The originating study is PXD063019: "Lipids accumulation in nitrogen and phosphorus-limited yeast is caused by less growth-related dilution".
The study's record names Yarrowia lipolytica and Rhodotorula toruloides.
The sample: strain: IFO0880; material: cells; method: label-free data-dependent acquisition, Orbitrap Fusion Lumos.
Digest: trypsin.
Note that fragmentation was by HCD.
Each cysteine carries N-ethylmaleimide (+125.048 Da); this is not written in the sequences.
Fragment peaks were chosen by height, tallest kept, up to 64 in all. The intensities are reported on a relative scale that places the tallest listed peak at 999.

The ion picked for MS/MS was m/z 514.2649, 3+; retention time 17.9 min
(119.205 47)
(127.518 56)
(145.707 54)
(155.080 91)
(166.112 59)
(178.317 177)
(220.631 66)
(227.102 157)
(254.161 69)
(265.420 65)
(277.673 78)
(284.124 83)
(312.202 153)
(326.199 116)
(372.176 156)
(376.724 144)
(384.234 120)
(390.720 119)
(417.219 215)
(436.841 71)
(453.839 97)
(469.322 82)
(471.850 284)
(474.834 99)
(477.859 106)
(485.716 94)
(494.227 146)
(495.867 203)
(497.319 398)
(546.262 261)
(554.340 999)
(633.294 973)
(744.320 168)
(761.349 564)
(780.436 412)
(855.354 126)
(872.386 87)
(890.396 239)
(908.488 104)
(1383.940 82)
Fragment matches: internal-GP = 155.080, internal-PE = 227.102, b(5)^2+ = 277.673, internal-GPE = 284.124, b(6)^2+ = 326.199, y(6)-H2O^2+ = 372.176, b(3) = 384.234, b(7)^2+ = 390.720, y(3) = 417.219, a(4) = 469.322, y(8)-NH3^2+ = 485.716, y(8)^2+ = 494.227, b(4) = 497.319, y(4) = 546.262, b(5) = 554.340, y(5) = 633.294, y(6)-NH3 = 744.320, y(6) = 761.349, b(7) = 780.436, y(7)-H2O = 872.386, y(7) = 890.396, b(8) = 908.488
Candidate: VRQLGPEQSENQR
ID confidence: 0.99
Alternatives: none
Formula: C62H105N23O23
Theoretical neutral mass: 1539.7754 Da
Precursor error: -1.6 ppm
Cleavages seen: 8 of 12
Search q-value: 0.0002
Neutral mass: 1539.773 Da
Residues the ladder does not order: V1-Q3, N11-R13